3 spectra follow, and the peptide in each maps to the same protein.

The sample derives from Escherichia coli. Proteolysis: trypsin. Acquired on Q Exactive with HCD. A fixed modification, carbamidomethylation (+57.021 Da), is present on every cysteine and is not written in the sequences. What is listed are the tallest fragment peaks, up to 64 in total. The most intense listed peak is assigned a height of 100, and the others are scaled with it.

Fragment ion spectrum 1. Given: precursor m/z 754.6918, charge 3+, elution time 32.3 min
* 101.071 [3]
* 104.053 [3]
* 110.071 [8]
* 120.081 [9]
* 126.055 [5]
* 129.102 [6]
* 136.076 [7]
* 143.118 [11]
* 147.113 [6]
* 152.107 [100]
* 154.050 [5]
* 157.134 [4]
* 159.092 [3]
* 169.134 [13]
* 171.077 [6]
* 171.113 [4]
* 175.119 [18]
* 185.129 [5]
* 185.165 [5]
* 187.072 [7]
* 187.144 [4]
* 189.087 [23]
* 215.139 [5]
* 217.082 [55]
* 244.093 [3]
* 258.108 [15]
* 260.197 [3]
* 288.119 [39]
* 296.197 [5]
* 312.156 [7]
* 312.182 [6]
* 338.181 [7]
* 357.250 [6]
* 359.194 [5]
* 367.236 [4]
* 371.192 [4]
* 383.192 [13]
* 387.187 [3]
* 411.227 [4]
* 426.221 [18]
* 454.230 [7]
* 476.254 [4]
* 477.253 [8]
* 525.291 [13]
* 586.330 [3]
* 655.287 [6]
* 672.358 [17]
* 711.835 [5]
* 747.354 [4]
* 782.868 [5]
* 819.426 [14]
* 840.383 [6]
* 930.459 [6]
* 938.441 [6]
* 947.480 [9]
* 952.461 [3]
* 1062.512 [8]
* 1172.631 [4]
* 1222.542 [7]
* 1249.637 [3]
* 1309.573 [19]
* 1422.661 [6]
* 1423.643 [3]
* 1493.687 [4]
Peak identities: {"y1": 175.119, "y2": 312.182, "y3": 426.221, "y4": 525.291, "y5": 672.358, "y6": 819.426, "y7": 947.480, "y8": 1062.512, "y9": 1222.542, "y10": 1309.573, "y10(2+)": 655.287, "y11": 1422.661, "y11(2+)": 711.835, "y12": 1493.687, "y12(2+)": 747.354, "y13(2+)": 782.868, "y14(2+)": 840.383, "y15(2+)": 938.441, "b2": 217.082, "b3": 288.119, "b4": 387.187, "b9(2+)": 477.253, "y7-17": 930.459, "a2": 189.087, "a4": 359.194, "internal AV-28": 143.118, "internal AL-28": 157.134, "internal AV": 171.113, "internal AL": 185.129, "internal DA": 187.072, "internal DQ": 244.093, "internal DAA": 258.108, "internal VK(cr)": 296.197, "internal K(cr)D": 312.156, "internal AVK(cr)": 367.236, "internal DAAL": 371.192, "internal K(cr)DA": 383.192, "internal VK(cr)D": 411.227, "internal K(cr)DAA": 454.230, "immonium Q": 101.071, "immonium H": 110.071, "immonium F": 120.081}
Possible peptides: {"SEAVK(cr)DAALSCDQFFVNHR": "probable"}

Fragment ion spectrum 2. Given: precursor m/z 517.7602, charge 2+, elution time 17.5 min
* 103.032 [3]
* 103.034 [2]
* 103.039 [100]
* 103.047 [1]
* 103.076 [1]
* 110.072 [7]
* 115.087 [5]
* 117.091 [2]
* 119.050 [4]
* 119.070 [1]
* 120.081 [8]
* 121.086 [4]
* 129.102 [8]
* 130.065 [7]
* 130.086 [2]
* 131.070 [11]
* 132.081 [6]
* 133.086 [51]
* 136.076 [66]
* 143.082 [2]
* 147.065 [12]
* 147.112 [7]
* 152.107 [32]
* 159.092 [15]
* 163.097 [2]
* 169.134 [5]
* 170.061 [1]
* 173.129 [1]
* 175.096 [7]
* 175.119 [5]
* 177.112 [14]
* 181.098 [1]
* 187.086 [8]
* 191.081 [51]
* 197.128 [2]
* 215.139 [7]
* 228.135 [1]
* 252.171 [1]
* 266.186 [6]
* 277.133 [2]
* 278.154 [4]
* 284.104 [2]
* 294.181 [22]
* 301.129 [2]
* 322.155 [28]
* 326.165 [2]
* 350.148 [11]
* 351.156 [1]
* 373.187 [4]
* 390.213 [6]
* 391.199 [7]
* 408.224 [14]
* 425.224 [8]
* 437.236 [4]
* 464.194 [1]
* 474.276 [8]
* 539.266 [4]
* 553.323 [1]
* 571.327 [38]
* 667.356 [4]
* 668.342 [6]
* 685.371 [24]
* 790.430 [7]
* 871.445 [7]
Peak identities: {"y1": 147.112, "y2": 278.154, "y3": 474.276, "y4": 571.327, "y5": 685.371, "y6": 871.445, "b2": 350.148, "b3": 464.194, "y1-18": 129.102, "y1-17": 130.086, "y5-17": 668.342, "a2": 322.155, "internal NPK(cr)": 408.224, "internal PK(cr)M": 425.224, "internal NPK(cr)M": 539.266, "immonium Y": 136.076, "immonium W": 159.092}
Possible peptides: {"YWNPK(cr)MK": "probable"}

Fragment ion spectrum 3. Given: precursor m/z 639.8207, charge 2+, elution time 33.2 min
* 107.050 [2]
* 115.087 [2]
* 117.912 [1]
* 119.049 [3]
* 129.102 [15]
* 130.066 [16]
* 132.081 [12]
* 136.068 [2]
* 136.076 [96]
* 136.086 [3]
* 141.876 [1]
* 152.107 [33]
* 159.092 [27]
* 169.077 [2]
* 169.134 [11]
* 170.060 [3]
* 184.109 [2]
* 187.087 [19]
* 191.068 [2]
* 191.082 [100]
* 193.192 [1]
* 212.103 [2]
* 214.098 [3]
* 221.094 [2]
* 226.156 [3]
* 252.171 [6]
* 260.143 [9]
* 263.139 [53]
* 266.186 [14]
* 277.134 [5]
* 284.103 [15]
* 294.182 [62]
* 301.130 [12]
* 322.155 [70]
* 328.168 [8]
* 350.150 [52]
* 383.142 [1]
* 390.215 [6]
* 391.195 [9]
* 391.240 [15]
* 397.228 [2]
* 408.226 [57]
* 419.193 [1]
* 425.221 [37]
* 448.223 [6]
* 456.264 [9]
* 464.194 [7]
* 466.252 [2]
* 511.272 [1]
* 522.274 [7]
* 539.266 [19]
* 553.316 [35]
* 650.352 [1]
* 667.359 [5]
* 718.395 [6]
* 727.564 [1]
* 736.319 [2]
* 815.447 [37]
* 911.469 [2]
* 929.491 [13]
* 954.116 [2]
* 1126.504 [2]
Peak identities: {"y2": 263.139, "y4": 522.274, "y5": 718.395, "y6": 815.447, "y6(2+)": 408.226, "y7": 929.491, "b2": 350.150, "b3": 464.194, "a2": 322.155, "internal NP-28": 184.109, "internal NP": 212.103, "internal KP": 226.156, "internal MK": 260.143, "internal PK(cr)-28": 266.186, "internal PK(cr)": 294.182, "internal WN": 301.130, "internal K(cr)M": 328.168, "internal PK(cr)M": 425.221, "internal K(cr)MK": 456.264, "internal NPK(cr)M": 539.266, "internal PK(cr)MK": 553.316, "immonium Y": 136.076, "immonium W": 159.092}
Possible peptides: {"YWNPK(cr)MKPF": "probable"}

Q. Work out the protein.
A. Small ribosomal subunit protein uS2 (rpsB, P0A7V2).

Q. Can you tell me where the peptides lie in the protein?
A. YWNPKMK (22-28), YWNPKMKPF (22-30), SEAVKDAALSCDQFFVNHR (77-95).

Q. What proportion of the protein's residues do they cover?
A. Coverage: 28 of 241 residues, 12%.